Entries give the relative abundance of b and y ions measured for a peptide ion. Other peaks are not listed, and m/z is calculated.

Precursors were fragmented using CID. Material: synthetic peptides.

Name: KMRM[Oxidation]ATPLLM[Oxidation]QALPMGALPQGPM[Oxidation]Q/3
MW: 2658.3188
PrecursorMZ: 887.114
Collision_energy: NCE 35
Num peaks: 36
391.165 6 y3
448.186 8 y4
473.254 2 b8^2+
529.796 6 b9^2+
576.245 2 y5
603.314 3 b10^2+
634.316 2 b5
667.343 6 b11^2+
673.297 46 y6
702.862 36 b12^2+
735.364 5 b6
759.404 56 b13^2+
786.381 15 y7
807.930 2 b14^2+
832.417 8 b7
857.419 5 y8
873.450 6 b15^2+
901.961 2 b16^2+
914.440 3 y9
937.480 16 b17^2+
945.501 3 b8
994.022 100 b18^2+
1042.548 6 b19^2+
1045.480 1 y10
1058.585 2 b9
1106.577 43 b20^2+
1135.088 33 b21^2+
1142.533 35 y11
1183.614 3 b22^2+
1200.599 5 y22^2+
1205.620 1 b10
1255.617 6 y12
1257.132 17 b23^2+
1326.654 2 y13
1454.713 2 y14
1601.748 2 y15

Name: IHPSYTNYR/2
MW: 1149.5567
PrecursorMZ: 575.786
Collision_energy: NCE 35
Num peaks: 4
251.150 32 b2
450.714 3 y7^2+
519.244 4 y8^2+
900.421 100 y7

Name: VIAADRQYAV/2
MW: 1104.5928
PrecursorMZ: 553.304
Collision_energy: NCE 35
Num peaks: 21
189.123 3 y2
213.160 21 b2
284.197 15 b3
352.187 2 y3
355.234 6 b4
376.190 1 y6^2+
411.709 4 y7^2+
447.227 32 y8^2+
459.246 14 b8^2+
470.261 2 b5
480.245 28 y4
494.764 75 b9^2+
503.769 21 y9^2+
626.362 4 b6
636.346 3 y5
751.373 31 y6
754.421 4 b7
822.410 28 y7
893.448 100 y8
917.484 10 b8
988.521 6 b9

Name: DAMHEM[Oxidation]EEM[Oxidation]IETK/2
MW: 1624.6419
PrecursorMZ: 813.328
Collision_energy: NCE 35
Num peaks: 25
248.160 13 y2
377.203 11 y3
455.171 23 b4
490.287 8 y4
568.688 8 b9^2+
584.213 30 b5
625.230 4 b10^2+
637.323 14 y5
654.776 100 y10^2+
689.752 4 b11^2+
720.296 50 y11^2+
731.249 15 b6
740.275 13 b12^2+
755.815 62 y12^2+
766.365 16 y6
860.291 15 b7
895.408 14 y7
989.334 21 b8
1042.443 30 y8
1136.369 19 b9
1171.486 40 y9
1249.453 23 b10
1308.545 10 y10
1378.496 40 b11
1479.544 9 b12

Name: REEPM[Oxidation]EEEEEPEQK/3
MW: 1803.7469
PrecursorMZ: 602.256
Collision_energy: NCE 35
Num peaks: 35
251.137 7 y4^2+
256.627 1 b4^2+
275.171 4 y2
286.151 3 b2
315.658 2 y5^2+
330.145 8 b5^2+
380.180 4 y6^2+
394.666 12 b6^2+
404.214 2 y3
415.194 25 b3
444.701 4 y7^2+
459.187 29 b7^2+
501.267 100 y4
509.222 7 y8^2+
512.246 4 b4
523.708 69 b8^2+
573.743 9 y9^2+
588.230 47 b9^2+
630.309 41 y5
652.751 97 b10^2+
659.282 17 b5
695.788 10 y11^2+
701.277 4 b11^2+
759.352 37 y6
760.309 14 y12^2+
765.799 12 b12^2+
788.324 14 b6
829.828 81 b13^2+
888.395 30 y7
917.367 15 b7
1017.437 5 y8
1046.410 8 b8
1146.480 3 y9
1175.452 3 b9
1304.495 4 b10

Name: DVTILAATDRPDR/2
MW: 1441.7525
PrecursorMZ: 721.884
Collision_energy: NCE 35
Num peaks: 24
215.103 2 b2
316.150 10 b3
387.199 13 y3
415.709 2 y7^2+
429.234 7 b4
451.228 3 y8^2+
507.770 9 y9^2+
542.318 7 b5
543.300 35 y4
564.312 6 y10^2+
613.356 8 b6
614.836 13 y11^2+
658.327 1 y5
664.370 100 y12^2+
684.393 7 b7
759.374 2 y6
785.440 4 b8
830.411 3 y7
900.467 3 b9
901.449 6 y8
1014.533 4 y9
1056.568 12 b10
1153.621 6 b11
1268.648 44 b12

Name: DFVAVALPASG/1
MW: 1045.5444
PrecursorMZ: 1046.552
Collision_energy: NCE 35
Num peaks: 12
331.161 2 y4
433.208 3 b4
444.245 3 y5
515.282 2 y6
532.277 3 b5
603.314 25 b6
614.351 1 y7
685.388 1 y8
716.398 100 b7
813.451 2 b8
884.488 8 b9
971.520 38 b10